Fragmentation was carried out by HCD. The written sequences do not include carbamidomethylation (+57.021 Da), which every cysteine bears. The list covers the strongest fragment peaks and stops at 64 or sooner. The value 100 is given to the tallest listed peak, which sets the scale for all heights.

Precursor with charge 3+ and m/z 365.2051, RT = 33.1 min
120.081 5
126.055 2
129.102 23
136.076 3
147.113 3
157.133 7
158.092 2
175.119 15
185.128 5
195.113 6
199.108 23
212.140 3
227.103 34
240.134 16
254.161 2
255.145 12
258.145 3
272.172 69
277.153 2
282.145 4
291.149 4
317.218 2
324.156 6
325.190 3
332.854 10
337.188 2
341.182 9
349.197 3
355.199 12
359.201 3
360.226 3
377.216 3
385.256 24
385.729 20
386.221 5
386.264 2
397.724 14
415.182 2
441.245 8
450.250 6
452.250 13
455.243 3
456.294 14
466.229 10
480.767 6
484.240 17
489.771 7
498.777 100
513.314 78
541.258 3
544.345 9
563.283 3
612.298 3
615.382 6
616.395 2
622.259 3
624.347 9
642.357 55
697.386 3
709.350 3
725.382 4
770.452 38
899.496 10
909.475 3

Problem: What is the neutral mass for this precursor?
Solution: 1092.593 Da, the result of (m/z minus 1.00728) times 3.

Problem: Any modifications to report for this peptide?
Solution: Negative.

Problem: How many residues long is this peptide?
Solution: It contains 10 residues.

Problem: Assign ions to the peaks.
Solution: 157.133 -> AL-28 internal | 158.092 -> y1-17 | 175.119 -> y1 | 185.128 -> AL internal | 195.113 -> b2 | 199.108 -> PE-28 internal | 227.103 -> PE internal | 240.134 -> EK-18 internal | 254.161 -> y2-18 | 255.145 -> y2-17 | 258.145 -> EK internal | 272.172 -> y2 | 282.145 -> b5-18(2+) | 291.149 -> b5(2+) | 324.156 -> b3 | 332.854 -> y9(3+) | 337.188 -> PEK-18 internal | 355.199 -> PEK internal | 359.201 -> parent-18(3+) | 377.216 -> y7-17(2+) | 385.256 -> y3 | 385.729 -> y7(2+) | 441.245 -> y8-18(2+) | 450.250 -> y8(2+) | 452.250 -> b4 | 456.294 -> y4 | 484.240 -> PEKE internal | 489.771 -> y9-18(2+) | 498.777 -> y9(2+) | 513.314 -> y5 | 541.258 -> PEKEG internal | 563.283 -> b5-18 | 612.298 -> PEKEGA internal | 624.347 -> y6-18 | 642.357 -> y6 | 709.350 -> b7 | 770.452 -> y7 | 899.496 -> y8

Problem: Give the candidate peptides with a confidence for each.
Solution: PPEKEGALPR, probability 0.99